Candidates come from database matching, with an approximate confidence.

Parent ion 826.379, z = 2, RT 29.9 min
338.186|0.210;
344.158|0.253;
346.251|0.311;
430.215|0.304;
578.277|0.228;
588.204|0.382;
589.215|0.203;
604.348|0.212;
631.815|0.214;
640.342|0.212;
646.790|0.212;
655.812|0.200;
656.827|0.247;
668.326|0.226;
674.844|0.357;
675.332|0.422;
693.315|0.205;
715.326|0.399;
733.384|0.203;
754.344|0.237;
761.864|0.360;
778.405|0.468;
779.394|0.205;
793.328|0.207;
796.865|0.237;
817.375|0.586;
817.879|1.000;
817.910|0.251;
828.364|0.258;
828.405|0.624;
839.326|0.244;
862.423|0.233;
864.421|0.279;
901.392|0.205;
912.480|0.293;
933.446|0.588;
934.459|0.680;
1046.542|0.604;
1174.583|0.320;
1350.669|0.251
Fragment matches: y3 at 346.25 | y5 at 604.35 | y6 at 733.38 | y7 at 862.42 | y8 at 933.45 | y9 at 1046.54 | y10 at 1174.58 | y12++ at 674.84 | y13++ at 761.86 | b5-H2O at 588.20 | b8-H2O at 901.39 | prec-H2O++ at 817.38 | prec-NH3++ at 817.88
First choice: EC(+71.04)SSQLAEEEEKAK (secure, 99%)
PTMs: propionamide on C2
Formula: C66H110N18O29S
Theoretical neutral mass: 1650.7407 Da
Backbone bonds with an ion: 9 of 13
Protein: Myosin-10 (MYH10, P35580)
Residues: 1010-1023
Neutral mass: 1650.743 Da
Cleavage: one end was not made by the enzyme
Stretches of unproven order: K12-K14

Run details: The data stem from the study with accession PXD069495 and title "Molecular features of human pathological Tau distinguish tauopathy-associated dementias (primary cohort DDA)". Material from Homo sapiens was analysed. Sample details: material: cerebral cortex; clinical group: Alzheimer disease; extract: sarkosyl-insoluble fraction. Digestion was done with trypsin. Recorded on timsTOF Pro.